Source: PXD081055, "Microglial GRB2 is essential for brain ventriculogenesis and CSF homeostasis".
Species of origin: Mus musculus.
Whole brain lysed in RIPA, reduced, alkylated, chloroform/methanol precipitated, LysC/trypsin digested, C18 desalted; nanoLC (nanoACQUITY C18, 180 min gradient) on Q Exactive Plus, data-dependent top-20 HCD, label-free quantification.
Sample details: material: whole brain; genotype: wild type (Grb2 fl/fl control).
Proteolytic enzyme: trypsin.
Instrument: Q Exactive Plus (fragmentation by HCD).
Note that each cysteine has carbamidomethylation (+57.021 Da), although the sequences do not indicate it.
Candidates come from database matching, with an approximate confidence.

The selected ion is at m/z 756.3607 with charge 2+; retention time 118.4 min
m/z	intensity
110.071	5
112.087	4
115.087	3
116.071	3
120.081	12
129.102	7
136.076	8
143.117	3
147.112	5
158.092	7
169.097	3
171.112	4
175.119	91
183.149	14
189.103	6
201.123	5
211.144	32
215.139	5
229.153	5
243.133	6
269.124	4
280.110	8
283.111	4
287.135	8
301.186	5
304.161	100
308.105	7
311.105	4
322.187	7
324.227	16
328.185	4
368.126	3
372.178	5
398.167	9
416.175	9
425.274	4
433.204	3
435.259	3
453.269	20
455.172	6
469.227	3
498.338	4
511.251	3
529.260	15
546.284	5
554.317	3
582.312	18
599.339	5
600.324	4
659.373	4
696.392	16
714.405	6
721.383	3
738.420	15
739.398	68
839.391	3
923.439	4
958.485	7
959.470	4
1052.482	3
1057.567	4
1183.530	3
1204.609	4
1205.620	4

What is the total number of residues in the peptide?
Peptide length = 12 residues.

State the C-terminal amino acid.
It is arginine (R).

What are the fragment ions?
175.119 = y(1) +R, 498.338 = y(4) +PLL, 714.405 = y(6) +SE, 958.485 = y(8) +DE, 1057.567 = y(9) +V, 1204.609 = y(10) +F, 308.105 = b(2) +CF, 455.172 = b(3) +F, 158.092 = y(1)-NH3, 696.392 = y(6)-H2O, 280.110 = a(2), 324.227 = int(PLL), 453.269 = int(EPLL), 112.087 = Imm-R-NH3, 120.081 = Imm-F, 1205.620 = y(10)+i

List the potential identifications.
CFFVDESEPLLR
Certainty: 95%